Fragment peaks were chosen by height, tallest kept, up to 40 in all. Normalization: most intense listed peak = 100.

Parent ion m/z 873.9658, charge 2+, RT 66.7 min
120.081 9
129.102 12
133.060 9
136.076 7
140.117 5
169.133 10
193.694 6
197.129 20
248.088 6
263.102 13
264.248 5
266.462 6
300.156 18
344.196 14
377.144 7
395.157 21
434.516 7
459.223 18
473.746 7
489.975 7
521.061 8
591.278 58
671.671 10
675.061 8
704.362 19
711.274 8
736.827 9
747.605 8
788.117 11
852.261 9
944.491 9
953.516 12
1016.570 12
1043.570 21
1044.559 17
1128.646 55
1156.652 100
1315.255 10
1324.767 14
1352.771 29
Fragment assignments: 1156.652 is b10, 591.278 is y5, 1128.646 is a10, 1352.771 is b12, 395.157 is y3, 1043.570 is b9, 197.129 is int PV, 704.362 is y6, 459.223 is int PVFD, 344.196 is int PVF, 1324.767 is a12, 263.102 is int FD, 169.133 is int PV-CO, 120.081 is Imm-F, 944.491 is b8, 133.060 is y1, 136.076 is Imm-Y, 377.144 is y3-H2O, 248.088 is y2
Hits:
1) YPRISVNNVLPVFDN - very likely, 90%
Modifications: none
Formula: C80H123N21O23
Calculated mass: 1745.9101 Da
Share of listed intensity explained: 69%
Bond coverage: 6 of 14
Protein: Cathepsin D (CTSD, P07339)
Residues: 203-217
Residues whose order the peaks leave open: Y1-N8, P11-V12

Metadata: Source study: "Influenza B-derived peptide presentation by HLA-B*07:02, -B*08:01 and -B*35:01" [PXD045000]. Species sampled: Homo sapiens. Sample details: strain: C1R.B*07:02; material: B-lymphoblastoid cells; genotype: transfected with HLA-B*07:02; treatment: uninfected; extract: HLA class I peptides immunopurified with W6/32 antibody; fraction: pool 3. The experiment did not involve protease digestion of the sample. The mass spectrometer used for acquisition was Q Exactive.